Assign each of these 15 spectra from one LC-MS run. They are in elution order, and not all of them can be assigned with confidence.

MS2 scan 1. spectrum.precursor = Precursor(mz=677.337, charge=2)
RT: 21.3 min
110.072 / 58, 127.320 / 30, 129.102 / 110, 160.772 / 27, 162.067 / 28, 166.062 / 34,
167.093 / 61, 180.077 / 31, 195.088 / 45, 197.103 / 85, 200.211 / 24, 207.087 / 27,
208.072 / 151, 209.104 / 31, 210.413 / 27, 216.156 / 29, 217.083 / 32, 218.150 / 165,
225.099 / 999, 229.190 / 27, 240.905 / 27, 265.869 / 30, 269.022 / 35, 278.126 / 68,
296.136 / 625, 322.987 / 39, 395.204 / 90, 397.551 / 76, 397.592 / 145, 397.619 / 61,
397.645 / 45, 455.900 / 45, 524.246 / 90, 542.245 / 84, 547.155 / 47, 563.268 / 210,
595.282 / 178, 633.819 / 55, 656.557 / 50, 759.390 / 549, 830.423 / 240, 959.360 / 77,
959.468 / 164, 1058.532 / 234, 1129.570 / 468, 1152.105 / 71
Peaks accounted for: 110.072 imm H | 129.102 y1-H2O | 197.103 a2 | 207.087 b2-H2O | 209.104 internal HA | 217.083 internal SE | 218.150 y2 | 225.099 b2 | 278.126 b3-H2O | 296.136 b3 | 395.204 b4 | 524.246 b5 | 542.245 internal PVSEE | 563.268 y5 | 595.282 b6 | 633.819 y12^2 | 759.390 y7 | 830.423 y8 | 959.468 y9 | 1058.532 y10 | 1129.570 y11
Peptide call: SHAVEAPVSEEAK
Confidence: near certain
Share of listed intensity explained: 78%

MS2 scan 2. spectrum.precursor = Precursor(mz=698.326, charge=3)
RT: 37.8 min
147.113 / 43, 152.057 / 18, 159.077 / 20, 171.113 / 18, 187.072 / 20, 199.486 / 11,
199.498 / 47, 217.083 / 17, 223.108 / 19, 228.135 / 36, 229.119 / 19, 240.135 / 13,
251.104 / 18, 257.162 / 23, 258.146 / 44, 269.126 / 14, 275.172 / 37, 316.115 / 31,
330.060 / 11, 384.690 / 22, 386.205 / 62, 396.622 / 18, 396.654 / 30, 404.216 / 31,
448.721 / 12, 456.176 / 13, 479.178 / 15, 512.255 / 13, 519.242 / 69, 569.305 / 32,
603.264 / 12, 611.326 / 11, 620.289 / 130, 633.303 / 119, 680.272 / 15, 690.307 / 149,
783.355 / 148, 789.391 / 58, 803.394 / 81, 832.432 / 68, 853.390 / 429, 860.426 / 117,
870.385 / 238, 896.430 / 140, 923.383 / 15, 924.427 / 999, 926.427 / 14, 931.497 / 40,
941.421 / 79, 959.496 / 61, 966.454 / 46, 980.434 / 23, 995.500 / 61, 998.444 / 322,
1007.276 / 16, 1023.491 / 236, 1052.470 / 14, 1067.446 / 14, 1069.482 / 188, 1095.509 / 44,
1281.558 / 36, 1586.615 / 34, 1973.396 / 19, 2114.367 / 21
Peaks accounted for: 147.113 y1 | 159.077 internal AS | 171.113 internal AV | 217.083 internal TD | 223.108 internal SY-CO | 228.135 internal GAV | 251.104 internal SY | 257.162 y2-H2O | 258.146 y2-NH3 | 275.172 y2 | 386.205 y3-H2O | 404.216 y3 | 512.255 b9^2 | 519.242 y4 | 569.305 b5-CH4SO | 603.264 y5-NH3 | 620.289 y5 | 633.303 b5 | 783.355 y6 | 789.391 b7-CH4SO | 853.390 b7 | 860.426 b8-CH4SO | 870.385 y7 | 896.430 a8 | 924.427 b8 | 941.421 y8 | 959.496 b9-CH4SO | 980.434 y9-H2O | 995.500 a9 | 998.444 y9 | 1023.491 b9 | 1069.482 y10
Peptide call: RTIM[Oxidation]DYGAVAGASYTDEQK picked at isotope +1
Confidence: near certain
Share of listed intensity explained: 80%

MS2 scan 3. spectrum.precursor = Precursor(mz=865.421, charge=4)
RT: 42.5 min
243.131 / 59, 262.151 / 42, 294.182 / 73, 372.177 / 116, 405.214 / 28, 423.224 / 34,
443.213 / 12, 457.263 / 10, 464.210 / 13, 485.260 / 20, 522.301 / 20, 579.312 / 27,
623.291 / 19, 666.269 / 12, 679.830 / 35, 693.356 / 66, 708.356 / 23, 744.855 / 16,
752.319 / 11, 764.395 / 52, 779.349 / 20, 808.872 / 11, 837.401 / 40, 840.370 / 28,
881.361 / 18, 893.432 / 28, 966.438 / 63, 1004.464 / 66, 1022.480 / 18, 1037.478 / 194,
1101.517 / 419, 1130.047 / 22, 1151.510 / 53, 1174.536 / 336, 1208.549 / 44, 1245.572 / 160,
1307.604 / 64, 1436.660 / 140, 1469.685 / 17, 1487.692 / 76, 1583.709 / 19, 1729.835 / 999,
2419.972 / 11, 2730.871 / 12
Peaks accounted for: 262.151 y2 | 294.182 internal VPP | 423.224 internal EVPP | 464.210 y4 | 666.269 y6 | 779.349 y7 | 837.401 b15-NH3^2 | 1004.464 y9 | 1101.517 y10 | 1130.047 b21^2 | 1245.572 y23^2 | 1583.709 y15-NH3 | 1729.835 parent^2
Peptide call: KATEKPNSLFSDEDKAPAAQ[Deamidated]EVPPQLSDSDSR
Confidence: toss-up
Lower-ranked matches: KATEKPN[Deamidated]SLFSDEDKAPAAQEVPPQLSDSDSR [long shot]
The peaks do not settle the modification site.

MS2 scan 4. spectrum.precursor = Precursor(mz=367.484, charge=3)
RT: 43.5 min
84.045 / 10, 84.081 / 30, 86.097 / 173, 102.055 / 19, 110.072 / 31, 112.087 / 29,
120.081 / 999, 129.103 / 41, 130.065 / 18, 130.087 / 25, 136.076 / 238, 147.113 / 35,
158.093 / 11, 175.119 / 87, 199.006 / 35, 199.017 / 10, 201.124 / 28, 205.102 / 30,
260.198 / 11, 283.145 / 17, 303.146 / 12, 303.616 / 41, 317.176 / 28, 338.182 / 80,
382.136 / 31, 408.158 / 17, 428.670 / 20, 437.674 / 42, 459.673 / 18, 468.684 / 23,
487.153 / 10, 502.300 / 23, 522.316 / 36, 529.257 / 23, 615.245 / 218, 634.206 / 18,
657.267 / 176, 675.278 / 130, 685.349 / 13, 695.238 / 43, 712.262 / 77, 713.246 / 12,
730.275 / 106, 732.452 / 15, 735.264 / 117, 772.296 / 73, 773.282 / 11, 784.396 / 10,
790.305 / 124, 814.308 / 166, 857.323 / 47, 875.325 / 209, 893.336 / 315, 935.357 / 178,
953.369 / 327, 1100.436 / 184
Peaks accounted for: 84.045 imm E-H2O | 86.097 imm L/I | 102.055 imm E | 112.087 imm R-NH3 | 120.081 imm F | 136.076 imm Y | 158.093 y1-NH3 | 175.119 y1 | 283.145 a2 | 338.182 y2 | 487.153 internal YD[Cation:Ca]GI | 772.296 y6-H2O | 773.282 y6-NH3 | 790.305 y6 | 935.357 y7-H2O | 953.369 y7 | 1100.436 parent
Peptide call: FYDGIEYR plus a calcium ion in place of two protons (+37.947 Da), site not determined
Confidence: very likely

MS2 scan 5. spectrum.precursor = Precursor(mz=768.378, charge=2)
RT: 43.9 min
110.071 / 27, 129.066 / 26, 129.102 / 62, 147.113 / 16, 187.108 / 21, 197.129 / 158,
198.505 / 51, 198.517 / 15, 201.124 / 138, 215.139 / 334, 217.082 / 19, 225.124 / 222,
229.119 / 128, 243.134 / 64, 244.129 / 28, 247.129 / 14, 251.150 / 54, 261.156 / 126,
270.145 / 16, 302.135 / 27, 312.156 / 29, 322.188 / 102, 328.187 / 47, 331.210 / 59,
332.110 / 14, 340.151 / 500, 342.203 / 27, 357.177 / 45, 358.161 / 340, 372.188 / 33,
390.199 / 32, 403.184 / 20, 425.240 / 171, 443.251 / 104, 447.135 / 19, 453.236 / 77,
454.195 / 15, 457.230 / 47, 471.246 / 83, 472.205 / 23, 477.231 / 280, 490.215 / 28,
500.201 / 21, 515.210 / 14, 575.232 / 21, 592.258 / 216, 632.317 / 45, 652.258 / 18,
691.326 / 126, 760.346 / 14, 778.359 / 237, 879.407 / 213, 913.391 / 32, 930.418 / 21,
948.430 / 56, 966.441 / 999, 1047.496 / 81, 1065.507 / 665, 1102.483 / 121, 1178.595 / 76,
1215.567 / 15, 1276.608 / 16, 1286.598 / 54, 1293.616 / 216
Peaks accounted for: 129.102 y1-H2O | 147.113 y1 | 187.108 internal VS | 201.124 internal ID-CO | 215.139 a2 | 217.082 internal SE | 225.124 b2-H2O | 229.119 internal ID | 243.134 b2 | 244.129 y2-NH3 | 261.156 y2 | 302.135 internal SVD | 328.187 internal DIV | 332.110 internal DSE | 340.151 b3-H2O | 342.203 internal IDI | 358.161 b3 | 372.188 y3-H2O | 390.199 y3 | 403.184 internal TSVD | 443.251 a4 | 453.236 b4-H2O | 471.246 b4 | 477.231 y4 | 575.232 y5-NH3 | 592.258 y5 | 691.326 y6 | 760.346 y7-H2O | 778.359 y7 | 879.407 y8 | 948.430 y9-H2O | 966.441 y9 | 1047.496 y10-H2O | 1065.507 y10 | 1178.595 y11 | 1293.616 y12
Peptide call: Q[Deamidated]IDIVSTSVDSENK
Confidence: near certain
Share of listed intensity explained: 82%

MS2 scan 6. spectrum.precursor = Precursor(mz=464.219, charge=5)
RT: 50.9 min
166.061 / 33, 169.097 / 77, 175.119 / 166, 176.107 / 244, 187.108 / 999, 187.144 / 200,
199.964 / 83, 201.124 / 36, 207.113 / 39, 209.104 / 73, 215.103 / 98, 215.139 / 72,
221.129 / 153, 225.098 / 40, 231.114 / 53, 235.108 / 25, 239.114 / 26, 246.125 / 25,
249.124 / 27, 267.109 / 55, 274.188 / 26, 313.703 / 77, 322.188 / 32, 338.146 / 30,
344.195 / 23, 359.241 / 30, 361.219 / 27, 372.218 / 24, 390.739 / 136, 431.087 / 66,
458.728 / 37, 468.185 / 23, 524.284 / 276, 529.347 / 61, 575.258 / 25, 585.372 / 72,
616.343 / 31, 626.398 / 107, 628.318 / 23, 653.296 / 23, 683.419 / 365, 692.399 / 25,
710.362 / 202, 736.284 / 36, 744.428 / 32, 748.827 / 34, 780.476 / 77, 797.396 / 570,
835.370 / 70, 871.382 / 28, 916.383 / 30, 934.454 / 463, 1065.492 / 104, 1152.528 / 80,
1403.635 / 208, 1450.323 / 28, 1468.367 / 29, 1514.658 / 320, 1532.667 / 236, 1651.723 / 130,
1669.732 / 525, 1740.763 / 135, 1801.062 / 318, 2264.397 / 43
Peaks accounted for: 175.119 y1 | 187.108 a2 | 187.144 internal TL-CO | 209.104 internal AH | 215.103 b2 | 215.139 internal TL | 221.129 internal FT-CO | 225.098 internal HS | 231.114 internal FT-H2O | 239.114 internal HE-CO | 249.124 internal FT | 267.109 internal HE | 274.188 y2 | 322.188 internal LAH | 338.146 internal AHE | 344.195 y3-NH3 | 361.219 y3 | 458.728 y7-H2O^2 | 524.284 y4 | 710.362 y5 | 797.396 y6 | 835.370 y14^2 | 934.454 y7 | 1065.492 y8 | 1152.528 y9 | 1403.635 y12 | 1514.658 y13-H2O | 1532.667 y13 | 1651.723 y14-H2O | 1669.732 y14 | 1740.763 y15
Peptide call: DVFTLAHEGGHSMHSWYSVR picked at isotope +1
Confidence: near certain
Share of listed intensity explained: 70%

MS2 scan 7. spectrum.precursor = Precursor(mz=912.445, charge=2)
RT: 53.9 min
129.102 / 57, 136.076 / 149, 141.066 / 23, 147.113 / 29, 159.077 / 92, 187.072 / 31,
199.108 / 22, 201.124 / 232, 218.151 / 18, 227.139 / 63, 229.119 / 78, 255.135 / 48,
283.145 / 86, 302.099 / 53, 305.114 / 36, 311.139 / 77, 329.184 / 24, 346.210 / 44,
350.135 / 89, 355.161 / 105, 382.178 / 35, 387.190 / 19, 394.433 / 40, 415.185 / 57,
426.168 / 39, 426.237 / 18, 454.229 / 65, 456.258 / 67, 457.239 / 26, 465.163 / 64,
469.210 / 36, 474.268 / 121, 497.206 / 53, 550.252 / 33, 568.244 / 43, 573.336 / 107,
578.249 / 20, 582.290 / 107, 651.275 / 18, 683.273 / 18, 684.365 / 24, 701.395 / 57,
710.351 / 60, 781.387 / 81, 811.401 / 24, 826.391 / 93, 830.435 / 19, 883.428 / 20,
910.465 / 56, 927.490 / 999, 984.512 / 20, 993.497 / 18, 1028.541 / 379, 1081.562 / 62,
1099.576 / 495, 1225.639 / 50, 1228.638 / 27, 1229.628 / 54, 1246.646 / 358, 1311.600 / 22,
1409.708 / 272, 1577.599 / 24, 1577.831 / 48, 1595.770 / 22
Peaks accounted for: 129.102 y1-H2O | 136.076 imm Y | 147.113 y1 | 159.077 internal N[Deamidated]A-CO | 187.072 internal N[Deamidated]A | 199.108 internal TP | 201.124 a2 | 218.151 y2 | 229.119 b2 | 283.145 internal YF-CO | 311.139 internal YF | 329.184 y3-NH3 | 346.210 y3 | 350.135 internal N[Deamidated]AY | 355.161 internal PEQ | 382.178 internal AYF | 387.190 a4 | 415.185 b4 | 454.229 internal PEQV | 456.258 y4-H2O | 457.239 y4-NH3 | 474.268 y4 | 497.206 internal N[Deamidated]AYF | 550.252 a5 | 573.336 y5 | 578.249 b5 | 582.290 internal PEQVQ | 684.365 y6-NH3 | 701.395 y6 | 710.351 internal PEQVQQ | 830.435 y7 | 910.465 y8-NH3 | 927.490 y8 | 1028.541 y9 | 1081.562 y10-H2O | 1099.576 y10 | 1228.638 y11-H2O | 1229.628 y11-NH3 | 1246.646 y11 | 1409.708 y12 | 1595.770 y14
Peptide call: DIN[Deamidated]AYFATPEQVQQAK
Confidence: near certain
Share of listed intensity explained: 84%

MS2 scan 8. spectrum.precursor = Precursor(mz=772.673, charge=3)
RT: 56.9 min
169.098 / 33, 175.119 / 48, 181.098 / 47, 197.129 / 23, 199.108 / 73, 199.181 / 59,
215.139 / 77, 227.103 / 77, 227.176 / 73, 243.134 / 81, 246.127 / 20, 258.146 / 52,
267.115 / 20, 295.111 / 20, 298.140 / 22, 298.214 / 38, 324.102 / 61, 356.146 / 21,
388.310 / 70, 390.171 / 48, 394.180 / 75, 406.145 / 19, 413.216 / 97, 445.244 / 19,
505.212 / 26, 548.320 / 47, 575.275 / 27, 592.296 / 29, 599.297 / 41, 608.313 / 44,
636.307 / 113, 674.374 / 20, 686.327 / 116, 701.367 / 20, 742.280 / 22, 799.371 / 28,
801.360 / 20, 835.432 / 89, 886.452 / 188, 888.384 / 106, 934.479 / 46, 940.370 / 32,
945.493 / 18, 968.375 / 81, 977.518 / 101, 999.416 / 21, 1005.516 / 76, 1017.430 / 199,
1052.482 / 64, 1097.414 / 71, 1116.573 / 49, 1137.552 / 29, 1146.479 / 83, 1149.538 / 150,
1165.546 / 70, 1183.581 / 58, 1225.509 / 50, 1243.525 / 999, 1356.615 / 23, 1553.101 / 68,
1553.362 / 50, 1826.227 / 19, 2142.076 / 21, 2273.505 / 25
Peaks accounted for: 199.108 internal PE-CO | 215.139 a2 | 227.103 internal PE | 243.134 b2 | 258.146 y2-H2O | 267.115 internal M[Oxidation]F-CO | 295.111 internal M[Oxidation]F | 324.102 internal YC[Carbamidomethyl] | 356.146 internal PEE | 390.171 b3 | 394.180 internal M[Oxidation]FV | 413.216 y3 | 599.297 y4 | 608.313 a5 | 636.307 b5 | 686.327 y5 | 799.371 b6 | 801.360 y6 | 888.384 y7 | 999.416 y8-H2O | 1017.430 y8 | 1146.479 y9 | 1225.509 y10-H2O | 1243.525 y10 | 1356.615 y11
Peptide call: LEM[Oxidation]FVYC[Carbamidomethyl]LPEESDSWHEK picked at isotope +1
Confidence: near certain
Share of listed intensity explained: 56%

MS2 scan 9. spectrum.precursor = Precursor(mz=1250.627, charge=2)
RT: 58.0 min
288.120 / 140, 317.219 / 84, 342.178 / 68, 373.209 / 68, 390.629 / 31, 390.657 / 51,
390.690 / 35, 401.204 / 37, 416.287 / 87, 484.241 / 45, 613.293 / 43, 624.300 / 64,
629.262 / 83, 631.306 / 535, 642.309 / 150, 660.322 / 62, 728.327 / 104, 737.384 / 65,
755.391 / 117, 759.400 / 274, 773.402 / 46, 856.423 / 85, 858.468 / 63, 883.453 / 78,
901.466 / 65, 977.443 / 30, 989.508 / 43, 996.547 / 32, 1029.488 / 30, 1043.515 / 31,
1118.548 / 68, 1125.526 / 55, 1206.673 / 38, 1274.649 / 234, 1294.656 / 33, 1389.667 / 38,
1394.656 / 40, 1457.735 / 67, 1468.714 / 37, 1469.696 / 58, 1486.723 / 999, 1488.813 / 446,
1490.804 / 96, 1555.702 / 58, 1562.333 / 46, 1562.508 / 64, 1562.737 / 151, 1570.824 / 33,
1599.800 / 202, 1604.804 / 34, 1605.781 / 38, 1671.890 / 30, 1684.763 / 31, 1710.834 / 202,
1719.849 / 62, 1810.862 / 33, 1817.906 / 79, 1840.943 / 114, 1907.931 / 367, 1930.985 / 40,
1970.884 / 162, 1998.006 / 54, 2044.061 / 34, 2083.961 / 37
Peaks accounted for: 317.219 y3 | 416.287 y4 | 1043.515 b9 | 1555.702 b13 | 1970.884 b17 | 2083.961 b18
Peptide call: YDKVDATHLSDFYQTEGIVLGK picked at isotope +1
Confidence: long shot

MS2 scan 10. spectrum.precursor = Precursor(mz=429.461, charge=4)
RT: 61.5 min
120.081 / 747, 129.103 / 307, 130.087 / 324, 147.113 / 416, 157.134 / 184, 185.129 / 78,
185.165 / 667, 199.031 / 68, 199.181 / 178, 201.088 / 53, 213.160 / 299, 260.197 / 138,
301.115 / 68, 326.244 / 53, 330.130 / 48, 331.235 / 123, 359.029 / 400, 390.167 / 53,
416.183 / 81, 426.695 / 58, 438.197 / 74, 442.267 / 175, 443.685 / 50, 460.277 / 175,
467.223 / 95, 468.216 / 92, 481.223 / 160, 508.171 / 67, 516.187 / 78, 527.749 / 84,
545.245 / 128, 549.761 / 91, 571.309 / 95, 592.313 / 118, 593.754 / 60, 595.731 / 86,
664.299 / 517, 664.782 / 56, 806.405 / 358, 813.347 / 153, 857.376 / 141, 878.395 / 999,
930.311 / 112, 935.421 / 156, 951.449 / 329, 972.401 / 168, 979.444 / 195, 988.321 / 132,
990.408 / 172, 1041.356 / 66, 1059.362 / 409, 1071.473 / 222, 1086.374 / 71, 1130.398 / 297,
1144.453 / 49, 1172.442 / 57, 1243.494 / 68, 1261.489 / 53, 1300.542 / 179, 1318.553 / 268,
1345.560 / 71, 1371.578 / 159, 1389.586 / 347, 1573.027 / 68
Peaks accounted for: 120.081 imm F | 129.103 y1-H2O | 130.087 y1-NH3 | 147.113 y1 | 157.134 internal IA-CO | 185.129 internal IA | 185.165 a2 | 201.088 internal EA | 213.160 b2 | 260.197 y2 | 301.115 internal AGGD | 326.244 b3 | 330.130 internal EEA | 331.235 y3 | 442.267 y4-H2O | 460.277 y4 | 545.245 y9^2 | 571.309 y5-H2O | 593.754 y10-H2O^2 | 878.395 b9 | 951.449 a10 | 972.401 y8-H2O | 979.444 b10 | 990.408 y8 | 1071.473 y9-H2O | 1300.542 y12-H2O | 1318.553 y12 | 1371.578 y13-H2O | 1389.586 y13
Peptide call: VIIAGGDVDTFEEAIK plus a calcium ion in place of two protons (+37.947 Da), site not determined
Confidence: very likely

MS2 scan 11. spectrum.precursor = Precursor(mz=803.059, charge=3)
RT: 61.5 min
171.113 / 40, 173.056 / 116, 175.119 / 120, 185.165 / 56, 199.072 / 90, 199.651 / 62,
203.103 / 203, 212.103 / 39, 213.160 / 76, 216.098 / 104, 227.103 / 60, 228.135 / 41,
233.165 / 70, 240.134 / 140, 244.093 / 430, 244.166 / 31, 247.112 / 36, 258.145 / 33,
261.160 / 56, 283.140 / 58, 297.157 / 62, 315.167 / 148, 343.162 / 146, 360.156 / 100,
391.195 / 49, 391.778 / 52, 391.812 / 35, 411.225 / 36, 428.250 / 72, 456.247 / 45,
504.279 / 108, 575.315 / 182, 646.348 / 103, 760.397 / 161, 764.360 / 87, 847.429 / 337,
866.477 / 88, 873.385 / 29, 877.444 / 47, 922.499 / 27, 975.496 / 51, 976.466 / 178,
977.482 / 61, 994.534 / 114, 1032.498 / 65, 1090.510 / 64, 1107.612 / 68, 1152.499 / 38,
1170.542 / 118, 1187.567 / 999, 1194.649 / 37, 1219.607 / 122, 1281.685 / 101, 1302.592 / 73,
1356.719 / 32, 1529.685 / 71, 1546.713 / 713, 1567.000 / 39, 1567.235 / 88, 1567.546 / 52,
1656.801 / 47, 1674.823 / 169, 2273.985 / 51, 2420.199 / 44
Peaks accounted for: 171.113 internal AV | 173.056 b2 | 175.119 y1 | 185.165 internal VL-CO | 212.103 internal PN | 213.160 internal VL | 216.098 a3 | 228.135 internal GAV | 233.165 internal LF-CO | 240.134 internal EK-H2O | 244.093 b3 | 258.145 internal EK | 261.160 internal LF | 315.167 y6-NH3^2 | 343.162 b4 | 360.156 internal PFD | 391.195 y3 | 428.250 a5 | 456.247 b5 | 504.279 y4 | 575.315 y5 | 646.348 y6 | 760.397 y7 | 847.429 y8 | 976.466 y9 | 1032.498 y18^2 | 1090.510 y10 | 1170.542 y11-NH3 | 1187.567 y11 | 1219.607 b11 | 1302.592 y12 | 1529.685 y14-NH3 | 1546.713 y14 | 1656.801 y15-H2O | 1674.823 y15
Peptide call: N[Deamidated]GAVLFEKPFDPNESNAALTDR picked at isotope +1
Confidence: very likely
Share of listed intensity explained: 75%

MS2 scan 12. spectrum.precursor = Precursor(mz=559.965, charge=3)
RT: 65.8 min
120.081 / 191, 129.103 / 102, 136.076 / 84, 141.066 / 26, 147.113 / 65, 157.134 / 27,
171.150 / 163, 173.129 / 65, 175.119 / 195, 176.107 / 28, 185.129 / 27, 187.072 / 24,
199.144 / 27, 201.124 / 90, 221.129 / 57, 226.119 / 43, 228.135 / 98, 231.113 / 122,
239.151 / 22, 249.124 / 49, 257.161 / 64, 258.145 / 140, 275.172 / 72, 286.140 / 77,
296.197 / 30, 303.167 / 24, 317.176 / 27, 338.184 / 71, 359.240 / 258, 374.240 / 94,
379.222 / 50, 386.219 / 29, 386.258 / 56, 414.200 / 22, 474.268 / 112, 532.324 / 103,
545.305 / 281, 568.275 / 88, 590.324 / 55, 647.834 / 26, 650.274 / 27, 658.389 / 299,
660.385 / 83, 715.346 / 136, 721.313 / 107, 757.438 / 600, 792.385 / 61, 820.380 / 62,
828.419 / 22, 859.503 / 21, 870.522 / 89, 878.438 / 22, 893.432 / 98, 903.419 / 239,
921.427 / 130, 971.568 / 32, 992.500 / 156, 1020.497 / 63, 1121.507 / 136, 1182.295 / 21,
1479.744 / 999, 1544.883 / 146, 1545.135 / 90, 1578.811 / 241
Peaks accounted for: 157.134 internal IA-CO | 171.150 a2 | 173.129 internal VT-CO | 175.119 y1 | 185.129 internal IA | 187.072 internal AD | 199.144 b2 | 201.124 internal VT | 359.240 y3 | 474.268 y4 | 545.305 y5 | 590.324 y11^2 | 647.834 y12^2 | 650.274 b6 | 658.389 y6 | 721.313 b7 | 792.385 a8 | 820.380 b8 | 893.432 a9 | 903.419 b9-H2O | 921.427 b9 | 992.500 a10 | 1020.497 b10 | 1479.744 y14 | 1578.811 y15
Peptide call: VVGQDEAVTVIADAIR with a sodium ion in place of a proton (+21.982 Da); the site is not settled
Confidence: very likely

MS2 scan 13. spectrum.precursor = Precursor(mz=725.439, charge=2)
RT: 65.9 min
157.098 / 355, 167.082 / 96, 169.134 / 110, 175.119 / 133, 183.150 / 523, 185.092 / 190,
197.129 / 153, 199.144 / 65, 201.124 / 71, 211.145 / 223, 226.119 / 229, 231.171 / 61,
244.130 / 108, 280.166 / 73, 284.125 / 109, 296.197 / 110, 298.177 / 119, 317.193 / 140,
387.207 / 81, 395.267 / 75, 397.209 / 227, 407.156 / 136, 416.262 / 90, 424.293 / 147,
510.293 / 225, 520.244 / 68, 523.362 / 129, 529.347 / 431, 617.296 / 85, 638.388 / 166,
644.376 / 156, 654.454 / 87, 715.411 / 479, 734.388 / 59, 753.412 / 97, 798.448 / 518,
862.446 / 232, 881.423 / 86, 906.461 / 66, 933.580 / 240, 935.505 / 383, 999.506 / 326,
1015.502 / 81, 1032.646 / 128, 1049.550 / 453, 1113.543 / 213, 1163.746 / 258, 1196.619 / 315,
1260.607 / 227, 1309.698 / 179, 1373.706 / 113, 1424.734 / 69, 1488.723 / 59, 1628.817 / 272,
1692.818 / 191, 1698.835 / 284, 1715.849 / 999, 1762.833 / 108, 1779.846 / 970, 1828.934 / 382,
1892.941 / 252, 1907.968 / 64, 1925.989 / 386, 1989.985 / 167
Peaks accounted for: -
Peptide call: not identified

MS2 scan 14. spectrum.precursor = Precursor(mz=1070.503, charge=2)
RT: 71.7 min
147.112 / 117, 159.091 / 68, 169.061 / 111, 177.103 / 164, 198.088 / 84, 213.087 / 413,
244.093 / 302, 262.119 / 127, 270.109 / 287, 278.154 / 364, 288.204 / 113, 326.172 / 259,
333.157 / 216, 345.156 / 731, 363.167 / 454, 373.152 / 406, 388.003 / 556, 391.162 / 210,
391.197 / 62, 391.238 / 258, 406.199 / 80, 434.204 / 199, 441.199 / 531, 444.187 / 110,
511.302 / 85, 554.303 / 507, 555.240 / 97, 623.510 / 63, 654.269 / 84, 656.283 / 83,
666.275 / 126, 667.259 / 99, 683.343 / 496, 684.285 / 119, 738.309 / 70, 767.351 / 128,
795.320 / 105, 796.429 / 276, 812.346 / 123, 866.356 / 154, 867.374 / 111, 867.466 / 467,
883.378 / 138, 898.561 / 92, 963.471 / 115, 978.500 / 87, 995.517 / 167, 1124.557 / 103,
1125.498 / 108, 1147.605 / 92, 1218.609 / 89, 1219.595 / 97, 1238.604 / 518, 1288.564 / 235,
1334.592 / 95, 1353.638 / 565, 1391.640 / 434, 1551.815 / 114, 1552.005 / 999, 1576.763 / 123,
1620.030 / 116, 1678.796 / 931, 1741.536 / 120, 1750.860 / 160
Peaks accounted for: 147.112 y1 | 169.061 b2-H2O | 213.087 internal PD | 244.093 b3 | 262.119 internal GGF | 278.154 y2 | 326.172 internal PDL | 333.157 internal GGFA | 363.167 a4 | 373.152 b4-H2O | 391.162 b4 | 391.238 y3 | 406.199 internal LEY | 441.199 internal PDLD | 444.187 b5-H2O | 554.303 y4 | 555.240 internal PDLDN | 683.343 y5 | 684.285 internal PDLDNE | 796.429 y6 | 867.466 y7 | 978.500 y8-NH3 | 995.517 y8 | 1124.557 y9 | 1238.604 y10 | 1353.638 y11 | 1678.796 y14
Peptide call: EGGFAPDLDNEQALEYIMK
Confidence: near certain
Share of listed intensity explained: 56%

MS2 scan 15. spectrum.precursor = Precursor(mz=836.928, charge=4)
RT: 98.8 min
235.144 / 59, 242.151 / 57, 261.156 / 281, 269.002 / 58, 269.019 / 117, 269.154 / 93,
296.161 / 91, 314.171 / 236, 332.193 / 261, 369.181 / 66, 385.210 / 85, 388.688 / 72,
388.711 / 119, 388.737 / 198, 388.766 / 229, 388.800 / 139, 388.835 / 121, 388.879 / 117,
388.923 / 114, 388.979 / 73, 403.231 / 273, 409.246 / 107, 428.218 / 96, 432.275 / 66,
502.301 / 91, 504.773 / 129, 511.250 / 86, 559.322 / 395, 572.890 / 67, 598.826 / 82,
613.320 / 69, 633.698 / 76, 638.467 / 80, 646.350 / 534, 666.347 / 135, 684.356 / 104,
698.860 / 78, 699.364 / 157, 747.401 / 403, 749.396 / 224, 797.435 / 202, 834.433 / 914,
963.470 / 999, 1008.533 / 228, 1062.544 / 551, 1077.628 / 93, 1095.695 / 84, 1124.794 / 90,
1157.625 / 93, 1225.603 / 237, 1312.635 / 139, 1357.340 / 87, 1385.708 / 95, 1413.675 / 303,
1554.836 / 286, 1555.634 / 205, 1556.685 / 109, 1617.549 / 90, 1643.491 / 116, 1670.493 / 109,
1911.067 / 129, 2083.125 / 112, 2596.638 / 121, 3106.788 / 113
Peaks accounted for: 242.151 internal AIG | 261.156 y3 | 296.161 b3-H2O | 314.171 b3 | 332.193 y4 | 403.231 y5 | 409.246 b4-H2O | 502.301 y6 | 559.322 y7 | 613.320 b6 | 646.350 y8 | 666.347 b7-H2O | 684.356 b7 | 747.401 y9 | 797.435 b8 | 834.433 y10 | 963.470 y11 | 1008.533 b11-H2O | 1062.544 y12 | 1225.603 y13 | 1312.635 y14 | 1413.675 y15
Peptide call: EALLADAIGTAIGAAM[Oxidation]GTSTVTSYVESTSGVAAGGK picked at isotope +1
Confidence: very likely
Share of listed intensity explained: 58%

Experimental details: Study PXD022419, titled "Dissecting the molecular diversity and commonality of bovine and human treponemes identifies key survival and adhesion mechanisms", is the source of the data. The sample: organism: Treponema phagedenis; material: cell pellet. For digestion, trypsin was used. Instrument = Q Exactive.